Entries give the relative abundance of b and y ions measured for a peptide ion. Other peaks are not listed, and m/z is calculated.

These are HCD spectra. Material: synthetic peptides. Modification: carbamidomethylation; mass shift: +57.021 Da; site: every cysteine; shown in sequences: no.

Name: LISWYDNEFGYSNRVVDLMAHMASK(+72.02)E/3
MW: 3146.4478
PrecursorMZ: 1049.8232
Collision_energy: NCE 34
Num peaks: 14
227.175 100 b2+
314.207 58 b3+
348.177 36 y2+
637.286 13 y5+
774.345 52 y6+
845.382 22 y7+
990.469 13 y17++
1064.004 15 y18++
1089.507 16 y9+
1185.546 14 y20++
1243.060 15 y21++
1324.591 19 y22++
1461.147 17 y24++
1745.792 15 b14+

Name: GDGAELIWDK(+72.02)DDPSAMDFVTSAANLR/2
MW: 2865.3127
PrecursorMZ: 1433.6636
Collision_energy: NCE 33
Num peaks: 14
175.119 23 y1+
301.114 11 b4+
402.246 10 y3+
473.283 9 y4+
543.241 33 b6+
544.320 15 y5+
631.352 19 y6+
732.400 32 y7+
978.537 42 y9+
1224.604 16 y11+
1295.641 10 y12+
1479.726 100 y14+
1594.753 10 y15+
1709.780 9 y16+

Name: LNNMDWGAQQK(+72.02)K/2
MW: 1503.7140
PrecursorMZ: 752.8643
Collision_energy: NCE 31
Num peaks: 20
147.113 45 y1+
228.134 60 b2+
342.177 51 b3+
347.229 33 y2+
473.218 11 b4+
475.287 27 y3+
582.279 12 y9++
588.245 4 b5+
603.346 17 y4+
674.383 14 y5+
679.812 2 b11++
696.322 3 y11++
731.405 100 y6+
831.345 1 b7+
917.484 50 y7+
1032.511 52 y8+
1158.500 1 b10+
1163.551 33 y9+
1277.594 11 y10+
1391.637 3 y11+

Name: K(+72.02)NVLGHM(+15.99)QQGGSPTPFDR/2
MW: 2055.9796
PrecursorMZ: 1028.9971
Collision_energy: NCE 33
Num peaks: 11
175.119 100 y1+
315.166 78 b2+
414.235 90 b3+
534.267 84 y4+
721.399 28 b6+
732.367 55 y6+
819.400 22 y7+
876.421 27 y8+
933.442 66 y9+
1061.501 25 y10+
1189.560 22 y11+

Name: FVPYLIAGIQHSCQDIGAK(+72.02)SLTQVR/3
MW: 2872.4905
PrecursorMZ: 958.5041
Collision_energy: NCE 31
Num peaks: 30
175.119 41 y1+
247.144 57 b2+
274.187 21 y2+
344.197 10 b3+
402.246 14 y3+
452.267 9 y7++
487.785 1 y8++
503.294 32 y4+
507.260 15 b4+
516.296 3 y9++
572.838 2 y10++
616.378 30 y5+
620.344 16 b5+
620.348 16 b11++
694.381 1 y12++
703.410 73 y6+
733.428 12 b6+
807.909 1 b14++
903.526 38 y7+
921.964 1 b16++
974.563 24 y8+
974.571 24 b9+
1031.584 100 y9+
1035.523 7 y18++
1086.051 1 b19++
1144.668 33 y10+
1186.109 3 b21++
1259.695 21 y11+
1314.184 5 y23++
1387.754 5 y12+

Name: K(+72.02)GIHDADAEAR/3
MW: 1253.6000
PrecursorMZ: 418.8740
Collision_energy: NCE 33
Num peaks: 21
175.119 49 y1+
246.156 100 y2+
254.648 42 b4++
258.145 20 b2+
312.161 62 b5++
347.680 4 b6++
371.229 24 b3+
375.199 33 y3+
405.193 18 b7++
442.696 57 y8++
446.236 73 y4+
499.239 2 y9++
508.288 15 b4+
527.749 10 y10++
561.263 62 y5+
623.315 14 b5+
632.300 51 y6+
694.352 4 b6+
747.327 71 y7+
809.379 13 b7+
884.386 11 y8+